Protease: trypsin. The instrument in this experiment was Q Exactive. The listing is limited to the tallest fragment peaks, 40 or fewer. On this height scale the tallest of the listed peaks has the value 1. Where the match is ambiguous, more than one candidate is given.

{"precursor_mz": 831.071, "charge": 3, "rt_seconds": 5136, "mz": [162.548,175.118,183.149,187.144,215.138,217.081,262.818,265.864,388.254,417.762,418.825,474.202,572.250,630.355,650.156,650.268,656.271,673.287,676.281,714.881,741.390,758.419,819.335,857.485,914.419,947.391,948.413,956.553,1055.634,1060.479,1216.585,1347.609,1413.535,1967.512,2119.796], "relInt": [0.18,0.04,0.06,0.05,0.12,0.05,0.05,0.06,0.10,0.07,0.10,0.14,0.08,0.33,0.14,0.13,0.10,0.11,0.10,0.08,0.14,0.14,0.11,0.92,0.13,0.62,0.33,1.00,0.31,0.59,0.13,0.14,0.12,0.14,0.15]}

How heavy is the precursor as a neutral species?
A neutral mass of 2490.191 Da follows from (m/z − 1.00728) × 3.

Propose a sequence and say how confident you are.
- NHFEQYGALTDC[+57.0215]VVVQNQQLK	0.99

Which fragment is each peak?
187.144: internal LT-CO, 215.138: internal LT, 217.081: internal TD, 388.254: y3+, 474.202: b8++, 630.355: y5+, 656.271: b5+, 741.390: y6-NH3+, 758.419: y6+, 819.335: b6+, 857.485: y7+, 947.391: b8+, 956.553: y8+, 1055.634: y9+, 1060.479: b9+

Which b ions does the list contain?
b5, b6, b8 and b9.

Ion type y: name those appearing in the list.
y3, y5, y6, y7, y8 and y9.

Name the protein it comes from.
Heterogeneous nuclear ribonucleoprotein A0-like (LOC113114291, A0A6P6QX27, Carassius auratus), residues 27 to 47.

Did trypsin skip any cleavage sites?
No.